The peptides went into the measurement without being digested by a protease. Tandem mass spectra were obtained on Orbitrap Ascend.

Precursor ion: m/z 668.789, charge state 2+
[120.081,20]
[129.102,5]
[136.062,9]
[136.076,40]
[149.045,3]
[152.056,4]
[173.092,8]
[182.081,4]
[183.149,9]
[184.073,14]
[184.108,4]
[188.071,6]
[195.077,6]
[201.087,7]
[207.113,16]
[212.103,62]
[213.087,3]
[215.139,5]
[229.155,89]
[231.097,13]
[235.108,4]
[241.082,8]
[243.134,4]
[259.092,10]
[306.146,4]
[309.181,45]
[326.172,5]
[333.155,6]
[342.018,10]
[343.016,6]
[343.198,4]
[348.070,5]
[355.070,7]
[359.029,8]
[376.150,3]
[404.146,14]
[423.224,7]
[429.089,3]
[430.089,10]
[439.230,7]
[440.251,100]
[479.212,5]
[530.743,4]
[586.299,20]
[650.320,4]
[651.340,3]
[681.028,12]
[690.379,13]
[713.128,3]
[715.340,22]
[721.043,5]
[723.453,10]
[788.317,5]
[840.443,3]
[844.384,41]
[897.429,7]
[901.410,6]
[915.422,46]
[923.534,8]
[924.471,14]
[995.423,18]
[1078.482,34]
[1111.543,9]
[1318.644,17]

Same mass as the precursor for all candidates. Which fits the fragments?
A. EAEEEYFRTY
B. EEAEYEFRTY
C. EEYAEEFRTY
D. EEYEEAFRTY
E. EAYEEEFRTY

C, that is, EEYAEEFRTY.

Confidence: very strong
Assigned peaks: 182.081 = y1 +Y, 439.230 = y3 +RT, 586.299 = y4 +F, 715.340 = y5 +E, 844.384 = y6 +E, 915.422 = y7 +A, 1078.482 = y8 +Y, 259.092 = b2 +EE, 530.743 = y8-H2O²⁺, 241.082 = b2-H2O, 404.146 = b3-H2O, 231.097 = a2, 120.081 = imm(F), 136.076 = imm(Y)